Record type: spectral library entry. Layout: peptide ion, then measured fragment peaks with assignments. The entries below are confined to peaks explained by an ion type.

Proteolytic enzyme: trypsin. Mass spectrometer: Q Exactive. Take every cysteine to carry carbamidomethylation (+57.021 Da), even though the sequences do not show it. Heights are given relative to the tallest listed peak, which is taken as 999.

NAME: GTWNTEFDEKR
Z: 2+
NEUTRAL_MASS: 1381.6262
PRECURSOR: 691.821
peak | mz | Relative intensity | Annotation
1 | 102.055 | 204 | Imm-E
2 | 120.081 | 55 | Imm-F
3 | 131.082 | 60 | a2+
4 | 159.079 | 69 | b2+
5 | 159.092 | 999 | Imm-W
6 | 175.120 | 225 | y1+
7 | 303.215 | 143 | y2+
8 | 327.146 | 139 | b3-H2O+
9 | 432.258 | 132 | y3+
10 | 511.241 | 41 | y8-NH3++
11 | 519.745 | 38 | y8++
12 | 520.242 | 51 | internal-FDEK
13 | 547.289 | 96 | y4+
14 | 595.763 | 61 | b10-H2O++
15 | 604.276 | 112 | y9-NH3++
16 | 604.774 | 133 | b10++
17 | 612.785 | 63 | y9++
18 | 682.810 | 190 | precursor-H2O++
19 | 694.353 | 231 | y5+
20 | 823.391 | 213 | y6+
21 | 924.445 | 460 | y7+
22 | 1021.456 | 175 | y8-NH3+
23 | 1038.496 | 423 | y8+
24 | 1224.554 | 55 | y9+
25 | 1225.566 | 60 | y9+ 13C
$$$$
Match probability: 99%

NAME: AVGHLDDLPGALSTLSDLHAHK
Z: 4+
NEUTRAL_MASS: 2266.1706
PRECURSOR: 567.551
peak | mz | Relative intensity | Annotation
1 | 167.094 | 48 | internal-GH-CO
2 | 195.089 | 54 | internal-GH
3 | 201.124 | 96 | internal-LS
4 | 209.104 | 79 | internal-HA
5 | 226.119 | 292 | internal-PGA
6 | 242.150 | 50 | internal-GAL
7 | 266.160 | 60 | y2-H2O+
8 | 284.171 | 131 | y2+
9 | 303.180 | 87 | y5++
10 | 337.197 | 85 | y3-H2O+
11 | 339.204 | 124 | internal-LPGA
12 | 354.669 | 66 | b7++
13 | 355.208 | 121 | y3+
14 | 365.193 | 110 | b4+
15 | 404.209 | 29 | y7++
16 | 423.198 | 49 | internal-GHLD
17 | 426.235 | 59 | internal-PGALS
18 | 450.280 | 53 | a5+
19 | 460.751 | 60 | y8++
20 | 478.274 | 125 | b5+
21 | 481.207 | 55 | internal-HLDD
22 | 482.929 | 728 | y14+++
23 | 488.245 | 68 | b10++
24 | 492.267 | 149 | y4+
25 | 502.271 | 56 | y9-H2O++
26 | 511.279 | 81 | y9++
27 | 523.768 | 58 | b11++
28 | 527.282 | 46 | internal-PGALST
29 | 545.786 | 58 | y10-H2O++
30 | 554.791 | 352 | y10++
31 | 593.308 | 69 | b6+
32 | 605.353 | 176 | y5+
33 | 611.335 | 205 | y11++
34 | 646.851 | 70 | y12++
35 | 647.352 | 73 | y12++ 13C
36 | 666.364 | 85 | y13-H2O++
37 | 675.363 | 320 | y13++
38 | 690.322 | 84 | b7-H2O+
39 | 708.332 | 999 | b7+
40 | 714.887 | 79 | y14-H2O++
41 | 720.378 | 160 | y6+
42 | 723.889 | 503 | y14++
43 | 789.401 | 60 | y7-H2O+
44 | 793.423 | 215 | a8+
45 | 803.400 | 66 | b8-H2O+
46 | 807.411 | 554 | y7+
47 | 821.417 | 970 | b8+
48 | 920.497 | 241 | y8+
49 | 975.490 | 132 | b10+
50 | 1021.546 | 155 | y9+
51 | 1046.537 | 110 | b11+
52 | 1108.578 | 310 | y10+
53 | 1221.657 | 58 | y11+
$$$$
Match probability: 99%

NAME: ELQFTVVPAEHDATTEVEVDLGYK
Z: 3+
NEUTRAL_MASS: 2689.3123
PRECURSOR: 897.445
peak | mz | Relative intensity | Annotation
1 | 197.129 | 105 | internal-VP
2 | 201.124 | 156 | internal-TV
3 | 215.139 | 260 | a2+
4 | 225.124 | 156 | b2-H2O+
5 | 231.114 | 33 | internal-FT-H2O
6 | 242.151 | 81 | internal-LQ
7 | 243.133 | 36 | b2+
8 | 249.123 | 33 | internal-FT
9 | 298.139 | 35 | internal-PAE
10 | 353.183 | 412 | b3-H2O+
11 | 367.198 | 120 | y3+
12 | 371.193 | 211 | b3+
13 | 480.284 | 156 | y4+
14 | 550.228 | 48 | internal-PAEHD
15 | 595.313 | 100 | y5+
16 | 601.299 | 90 | b5-H2O+
17 | 694.378 | 48 | y6+
18 | 700.371 | 95 | b6-H2O+
19 | 823.422 | 89 | y7+
20 | 922.485 | 90 | y8+
21 | 928.441 | 102 | y17-H2O++
22 | 937.447 | 999 | y17++
23 | 986.982 | 388 | y18++
24 | 1034.509 | 41 | y9-NH3+
25 | 1036.517 | 178 | y19++
26 | 1078.522 | 48 | y20-NH3++
27 | 1087.039 | 371 | y20++
28 | 1152.581 | 129 | y10+
29 | 1160.582 | 217 | y21++
30 | 1216.100 | 103 | y22-NH3++
31 | 1253.630 | 43 | y11+
32 | 1324.659 | 89 | y12+
33 | 1439.694 | 123 | y13+
$$$$
Match probability: 99%